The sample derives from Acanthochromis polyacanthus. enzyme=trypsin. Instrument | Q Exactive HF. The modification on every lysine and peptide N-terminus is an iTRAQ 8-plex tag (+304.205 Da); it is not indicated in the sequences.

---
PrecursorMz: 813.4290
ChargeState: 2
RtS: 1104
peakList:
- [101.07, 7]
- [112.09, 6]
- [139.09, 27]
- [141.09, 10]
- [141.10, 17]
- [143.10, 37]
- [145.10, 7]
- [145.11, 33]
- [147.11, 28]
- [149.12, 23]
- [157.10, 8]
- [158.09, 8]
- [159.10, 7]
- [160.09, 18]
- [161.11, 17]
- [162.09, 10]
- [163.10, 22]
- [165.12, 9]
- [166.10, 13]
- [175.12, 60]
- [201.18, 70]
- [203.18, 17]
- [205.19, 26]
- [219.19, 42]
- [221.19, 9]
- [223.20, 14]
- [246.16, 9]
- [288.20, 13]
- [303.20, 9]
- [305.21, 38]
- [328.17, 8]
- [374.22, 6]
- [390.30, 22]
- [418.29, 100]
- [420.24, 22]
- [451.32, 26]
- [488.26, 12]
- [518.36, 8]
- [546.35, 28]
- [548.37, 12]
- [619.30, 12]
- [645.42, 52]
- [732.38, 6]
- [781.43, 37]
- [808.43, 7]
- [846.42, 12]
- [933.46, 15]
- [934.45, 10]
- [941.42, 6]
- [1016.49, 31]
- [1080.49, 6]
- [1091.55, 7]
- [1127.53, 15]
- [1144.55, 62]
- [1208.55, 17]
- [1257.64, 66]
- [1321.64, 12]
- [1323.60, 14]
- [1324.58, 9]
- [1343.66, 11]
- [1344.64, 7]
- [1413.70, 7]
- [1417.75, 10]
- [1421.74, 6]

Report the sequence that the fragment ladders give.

The precursor at m/z 813.4290 with charge 2+ has a neutral mass of 1624.843 Da.

y ions in order from the C-terminus, measured from water plus a proton (19.018):
y1 175.12: +156.10 = R
y2 246.16: +71.04 = A
y3 374.22: +128.06 = Q
y4 488.26: +114.04 = N
y5 619.30: +131.04 = M
y6 732.38: +113.08 = L/I
y7 846.42: +114.04 = N
y8 933.46: +87.04 = S
y9 1080.49: +147.03 = M(+15.99)
y10 1208.55: +128.06 = Q
Spacing between the final y ion and MH+: 417.30 = L/I with the terminal +304.21

b ions in order from the N-terminus, measured from a proton (1.007):
b1 418.29: +417.28 = L/I with the terminal +304.21
b2 546.35: +128.06 = Q

We match the spectrum to IQM(+15.99)SNLMNQAR, calculated mass 1624.833 Da. These steps cannot tell L from I.

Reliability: very likely
Peak assignments: {"101.07": "immonium Q", "112.09": "immonium R-NH3", "158.09": "y1-NH3", "175.12": "y1", "246.16": "y2", "305.21": "tag ion", "374.22": "y3", "390.30": "a1", "418.29": "b1", "488.26": "y4", "518.36": "a2", "546.35": "b2", "619.30": "y5", "732.38": "y6", "781.43": "parent-CH4SO^2", "846.42": "y7", "933.46": "y8", "1016.49": "y9-CH4SO", "1080.49": "y9", "1144.55": "y10-CH4SO", "1208.55": "y10"}